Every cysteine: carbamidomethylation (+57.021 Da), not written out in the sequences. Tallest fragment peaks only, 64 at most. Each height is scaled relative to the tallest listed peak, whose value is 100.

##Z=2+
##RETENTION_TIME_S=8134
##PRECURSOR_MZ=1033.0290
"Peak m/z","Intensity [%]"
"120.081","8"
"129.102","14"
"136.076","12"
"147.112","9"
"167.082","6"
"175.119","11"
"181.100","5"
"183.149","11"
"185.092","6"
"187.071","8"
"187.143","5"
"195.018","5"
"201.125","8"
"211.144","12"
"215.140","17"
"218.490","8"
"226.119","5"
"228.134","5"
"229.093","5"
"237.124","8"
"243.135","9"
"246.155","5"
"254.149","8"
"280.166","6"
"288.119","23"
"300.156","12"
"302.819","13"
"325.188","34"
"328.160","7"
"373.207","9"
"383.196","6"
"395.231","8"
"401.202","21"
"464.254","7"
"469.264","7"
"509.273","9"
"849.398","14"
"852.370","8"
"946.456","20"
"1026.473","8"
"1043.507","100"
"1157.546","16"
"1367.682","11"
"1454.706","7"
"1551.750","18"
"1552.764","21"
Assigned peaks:
m/z 175.119: y_1+
m/z 246.155: y_2+
m/z 464.254: y_4+
m/z 849.398: y_8+
m/z 946.456: y_9+
m/z 1043.507: y_10+
m/z 1157.546: y_11+
m/z 1367.682: y_13+
m/z 1454.706: y_14+
m/z 1551.750: y_15+
m/z 215.140: b_2+
m/z 401.202: b_4+
m/z 1026.473: y_10-NH3+
m/z 254.149: b_3-H2O+
m/z 383.196: b_4-H2O+
m/z 187.143: a_2+
m/z 373.207: a_4+
m/z 167.082: PS-H2O internal
m/z 183.149: LP-CO internal
m/z 185.092: PS internal
m/z 187.071: GE internal
m/z 211.144: LP internal
m/z 228.134: LN internal
m/z 243.135: EL internal
m/z 288.119: TGE internal
m/z 300.156: GEL internal
m/z 325.188: PLN internal
m/z 509.273: PSPLN internal
m/z 120.081: imm. F
m/z 1552.764: y_15+ 13C
Peptide call: LTGELPSPLNPPPGCAFAAR (prob. 0.99)
Molecular formula: C92H145N25O27S
Error: -1.4 ppm
Share of listed intensity explained: 78%
Species: Proteus mirabilis
Measured neutral mass: 2064.043 Da

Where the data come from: Species in the dataset: Candida albicans and Proteus mirabilis HI4320. The sample: strain: HI4320; medium: KBM cell culture medium; treatment: none (unconditioned medium); time: 5 h. Protease used: trypsin. The instrument used was Q Exactive HF.